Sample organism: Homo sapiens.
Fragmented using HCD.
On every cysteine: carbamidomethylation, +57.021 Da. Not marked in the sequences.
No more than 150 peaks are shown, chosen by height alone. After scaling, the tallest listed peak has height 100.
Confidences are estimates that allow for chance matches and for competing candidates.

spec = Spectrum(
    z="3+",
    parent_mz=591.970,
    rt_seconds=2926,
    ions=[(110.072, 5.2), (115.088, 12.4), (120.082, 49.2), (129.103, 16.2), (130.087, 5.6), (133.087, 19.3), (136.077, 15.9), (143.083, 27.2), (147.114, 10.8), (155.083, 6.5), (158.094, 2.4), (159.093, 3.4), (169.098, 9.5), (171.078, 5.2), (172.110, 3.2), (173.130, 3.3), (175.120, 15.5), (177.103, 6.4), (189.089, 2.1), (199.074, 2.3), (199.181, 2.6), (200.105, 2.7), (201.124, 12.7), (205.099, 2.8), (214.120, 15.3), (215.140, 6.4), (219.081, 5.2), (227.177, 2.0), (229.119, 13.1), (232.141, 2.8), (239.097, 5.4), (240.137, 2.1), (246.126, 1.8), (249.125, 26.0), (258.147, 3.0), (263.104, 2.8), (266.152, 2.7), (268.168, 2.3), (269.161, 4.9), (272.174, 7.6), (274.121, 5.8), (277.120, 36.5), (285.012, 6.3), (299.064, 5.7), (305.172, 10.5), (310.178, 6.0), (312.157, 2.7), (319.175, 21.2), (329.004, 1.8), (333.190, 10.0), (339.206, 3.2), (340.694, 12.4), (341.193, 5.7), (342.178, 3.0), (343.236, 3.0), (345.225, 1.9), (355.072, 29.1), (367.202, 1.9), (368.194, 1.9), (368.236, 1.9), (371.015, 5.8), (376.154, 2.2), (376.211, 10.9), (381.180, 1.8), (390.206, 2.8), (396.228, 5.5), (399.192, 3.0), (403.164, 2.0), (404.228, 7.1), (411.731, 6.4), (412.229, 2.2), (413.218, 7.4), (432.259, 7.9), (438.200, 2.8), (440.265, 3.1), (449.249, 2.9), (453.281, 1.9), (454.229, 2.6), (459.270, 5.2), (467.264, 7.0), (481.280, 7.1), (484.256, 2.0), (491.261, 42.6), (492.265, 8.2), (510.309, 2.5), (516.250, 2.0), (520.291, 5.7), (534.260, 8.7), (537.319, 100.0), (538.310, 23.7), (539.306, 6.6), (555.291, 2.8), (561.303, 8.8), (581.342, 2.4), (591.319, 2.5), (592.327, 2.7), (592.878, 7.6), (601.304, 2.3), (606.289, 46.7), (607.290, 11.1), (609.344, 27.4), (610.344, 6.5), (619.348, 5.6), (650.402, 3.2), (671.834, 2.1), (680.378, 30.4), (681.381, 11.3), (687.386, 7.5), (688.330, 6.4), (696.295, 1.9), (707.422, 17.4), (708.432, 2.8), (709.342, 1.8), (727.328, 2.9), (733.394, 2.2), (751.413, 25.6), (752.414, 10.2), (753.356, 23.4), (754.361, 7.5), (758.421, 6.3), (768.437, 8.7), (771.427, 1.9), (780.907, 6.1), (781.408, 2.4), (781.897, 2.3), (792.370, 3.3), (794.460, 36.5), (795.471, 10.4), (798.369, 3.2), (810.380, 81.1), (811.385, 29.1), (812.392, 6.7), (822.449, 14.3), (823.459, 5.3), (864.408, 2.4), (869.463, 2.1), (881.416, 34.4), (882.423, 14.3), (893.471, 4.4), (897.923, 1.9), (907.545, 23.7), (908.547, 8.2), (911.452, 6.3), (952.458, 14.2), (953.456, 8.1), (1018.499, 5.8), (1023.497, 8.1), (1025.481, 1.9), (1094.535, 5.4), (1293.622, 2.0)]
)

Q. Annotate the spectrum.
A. 175.120 is y1+ +R | 333.190 is y3+ +SA | 404.228 is y4+ +A | 491.261 is y5+ +S | 606.289 is y6+ +D | 753.356 is y7+ +F | 810.380 is y8+ +G | 881.416 is y9+ +A | 952.458 is y10+ +A | 1023.497 is y11+ +A | 1094.535 is y12+ +A | 1293.622 is y15+ +GAA | 780.907 is y18++ +PGI | 143.083 is b2+ +AA | 214.120 is b3+ +A | 368.194 is b5+ +PG | 481.280 is b6+ +I | 609.344 is b8+ +GA | 680.378 is b9+ +A | 751.413 is b10+ +A | 822.449 is b11+ +A | 158.094 is y1-NH3+ | 792.370 is y8-H2O+ | 520.291 is b7-H2O+ | 733.394 is b10-H2O+ | 115.088 is a2+ | 581.342 is a8+ | 794.460 is a11+ | 155.083 is int. PG | 169.098 is int. AP | 177.103 is int. GF-CO | 200.105 is int. GAA | 205.099 is int. GF | 240.137 is int. AAP | 263.104 is int. FD | 268.168 is int. PGI | 339.206 is int. APGI | 396.228 is int. PGIGA | 467.264 is int. PGIGAA | 120.082 is immonium F | 492.265 is y5+ M+1 | 607.290 is y6+ M+1 | 610.344 is b8+ M+1 | 681.381 is b9+ M+1 | 752.414 is b10+ M+1 | 754.361 is y7+ M+1 | 781.408 is y18++ M+1 | 811.385 is y8+ M+1 | 812.392 is y8+ M+2 | 823.459 is b11+ M+1 | 882.423 is y9+ M+1 | 953.456 is y10+ M+1

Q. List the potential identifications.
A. AAAPGIGAAAAAAGFDSASAR, 99%

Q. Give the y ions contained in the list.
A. y1, y3, y4, y5, y6, y7, y8, y9, y10, y11, y12, y15 and y18.

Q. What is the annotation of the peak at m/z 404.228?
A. The ion y4+ gives the peak at m/z 404.228; it corresponds to the last 4 residues (ASAR), charge 1+.

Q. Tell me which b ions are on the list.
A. b2, b3, b5, b6, b8, b9, b10 and b11.

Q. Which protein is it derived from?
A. Insulin receptor substrate 4 (IRS4, O14654), residues 1141 to 1161.